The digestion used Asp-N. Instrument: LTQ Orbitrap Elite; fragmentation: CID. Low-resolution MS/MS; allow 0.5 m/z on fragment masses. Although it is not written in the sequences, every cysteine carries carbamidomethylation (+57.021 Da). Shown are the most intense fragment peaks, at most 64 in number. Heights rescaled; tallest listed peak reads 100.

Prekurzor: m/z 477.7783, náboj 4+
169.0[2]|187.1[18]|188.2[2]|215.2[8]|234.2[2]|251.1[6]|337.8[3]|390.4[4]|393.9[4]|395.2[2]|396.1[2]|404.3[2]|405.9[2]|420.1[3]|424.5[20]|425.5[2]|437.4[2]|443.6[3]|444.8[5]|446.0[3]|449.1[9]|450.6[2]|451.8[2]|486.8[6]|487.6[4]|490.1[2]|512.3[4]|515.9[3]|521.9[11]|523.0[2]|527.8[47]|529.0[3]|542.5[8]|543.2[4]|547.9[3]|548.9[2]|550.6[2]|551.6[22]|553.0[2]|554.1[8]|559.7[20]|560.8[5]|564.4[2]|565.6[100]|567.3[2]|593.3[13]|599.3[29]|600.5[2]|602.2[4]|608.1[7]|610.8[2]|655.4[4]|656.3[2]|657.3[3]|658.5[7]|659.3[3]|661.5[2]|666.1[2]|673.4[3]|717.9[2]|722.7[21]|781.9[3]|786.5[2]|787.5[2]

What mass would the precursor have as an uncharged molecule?
Taking the proton mass 1.00728 off the m/z and then multiplying by 4 gives 1907.084 Da.

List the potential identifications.
* DVLHKTIESVLARGEKL (prob. 99%)

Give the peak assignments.
187.1 = a2; 215.2 = b2; 486.8 = y9 2+; 512.3 = b9 2+; 527.8 = y14 3+; 542.5 = y10-H2O 2+; 551.6 = y10 2+; 565.6 = y15 3+; 593.3 = b5; 599.3 = y11-NH3 2+ or y11-H2O 2+; 602.2 = y5; 608.1 = y11 2+; 655.4 = y6-H2O; 656.3 = y6-H2O iso1; 658.5 = y12 2+; 673.4 = y6; 722.7 = y13 2+; 786.5 = y7

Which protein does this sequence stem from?
Synaptobrevin homolog ykt6 (ykt6, O60073), residues 150 to 166.

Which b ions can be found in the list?
b2, b5 and b9.

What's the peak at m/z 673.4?
The identity of the m/z 673.4 peak is y6: the last 6 residues (ARGEKL), charge 1+.

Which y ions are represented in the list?
y5, y6, y7, y9, y10, y11, y12, y13, y14 and y15.